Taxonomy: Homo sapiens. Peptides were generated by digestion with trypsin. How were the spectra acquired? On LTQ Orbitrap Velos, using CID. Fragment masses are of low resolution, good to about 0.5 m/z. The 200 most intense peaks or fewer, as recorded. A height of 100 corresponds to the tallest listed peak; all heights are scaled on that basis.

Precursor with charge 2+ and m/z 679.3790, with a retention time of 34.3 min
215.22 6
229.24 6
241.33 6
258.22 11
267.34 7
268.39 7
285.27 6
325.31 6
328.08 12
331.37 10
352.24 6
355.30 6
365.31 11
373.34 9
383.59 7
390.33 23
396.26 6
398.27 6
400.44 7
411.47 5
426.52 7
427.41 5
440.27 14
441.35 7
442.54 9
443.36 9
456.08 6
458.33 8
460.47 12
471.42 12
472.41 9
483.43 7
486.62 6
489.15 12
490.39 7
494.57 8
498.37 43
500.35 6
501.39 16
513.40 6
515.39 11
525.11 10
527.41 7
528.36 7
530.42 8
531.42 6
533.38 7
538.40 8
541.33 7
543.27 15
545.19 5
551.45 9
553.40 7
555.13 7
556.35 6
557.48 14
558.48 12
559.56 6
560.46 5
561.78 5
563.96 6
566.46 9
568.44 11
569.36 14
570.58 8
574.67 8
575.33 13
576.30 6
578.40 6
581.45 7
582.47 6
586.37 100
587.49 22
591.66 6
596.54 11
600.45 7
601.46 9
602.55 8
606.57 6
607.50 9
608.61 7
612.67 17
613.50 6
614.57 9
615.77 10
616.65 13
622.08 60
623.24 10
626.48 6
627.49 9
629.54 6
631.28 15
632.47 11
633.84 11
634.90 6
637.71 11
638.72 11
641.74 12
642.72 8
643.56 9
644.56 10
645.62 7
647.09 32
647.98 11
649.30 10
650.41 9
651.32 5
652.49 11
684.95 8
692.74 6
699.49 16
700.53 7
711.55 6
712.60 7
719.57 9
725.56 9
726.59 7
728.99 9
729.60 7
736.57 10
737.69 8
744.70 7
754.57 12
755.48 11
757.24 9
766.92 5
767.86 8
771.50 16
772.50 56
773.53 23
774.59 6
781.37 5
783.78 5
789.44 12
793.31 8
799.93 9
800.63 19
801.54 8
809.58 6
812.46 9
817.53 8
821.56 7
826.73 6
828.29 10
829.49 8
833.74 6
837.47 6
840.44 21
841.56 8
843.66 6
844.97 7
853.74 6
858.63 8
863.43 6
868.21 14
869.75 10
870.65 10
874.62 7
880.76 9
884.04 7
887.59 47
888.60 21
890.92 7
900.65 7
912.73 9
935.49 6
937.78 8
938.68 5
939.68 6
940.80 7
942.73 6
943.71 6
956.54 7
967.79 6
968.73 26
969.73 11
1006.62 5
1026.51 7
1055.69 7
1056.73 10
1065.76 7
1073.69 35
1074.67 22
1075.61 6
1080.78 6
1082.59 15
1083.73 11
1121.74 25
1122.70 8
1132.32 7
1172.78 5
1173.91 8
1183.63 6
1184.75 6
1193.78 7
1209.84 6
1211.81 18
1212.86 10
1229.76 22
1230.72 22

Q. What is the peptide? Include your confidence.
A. KGVWSTLPVNEK 99%

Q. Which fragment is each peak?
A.
  586.37 y5
  772.50 b7
  887.59 y8
  1073.69 y9
  968.73 b9
  773.53 b7 isotope
  390.33 y3
  587.49 y5 isotope
  1074.67 y9 isotope
  1229.76 y11
  888.60 y8 isotope
  800.63 y7
  1211.81 b11
  699.49 y6
  569.36 y5-NH3
  471.42 b4
  754.57 b7-H2O
  969.73 b9 isotope
  568.44 y5-H2O
  258.22 y2-H2O
  1212.86 b11 isotope
  801.54 y7 isotope
  530.42 a5
  541.33 b5-NH3
  1055.69 y9-H2O
  267.34 b3-H2O
  700.53 y6 isotope
  1193.78 b11-H2O
  285.27 b3
  1172.78 y10

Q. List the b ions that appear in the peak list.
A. b3, b4, b7, b9 and b11.

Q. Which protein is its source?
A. YTH domain-containing protein 1 (YTHDC1, Q96MU7), residues 374 to 385.

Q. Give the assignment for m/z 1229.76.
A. m/z 1229.76 is labelled y11, which refers to the last 11 residues (GVWSTLPVNEK), charge 1+.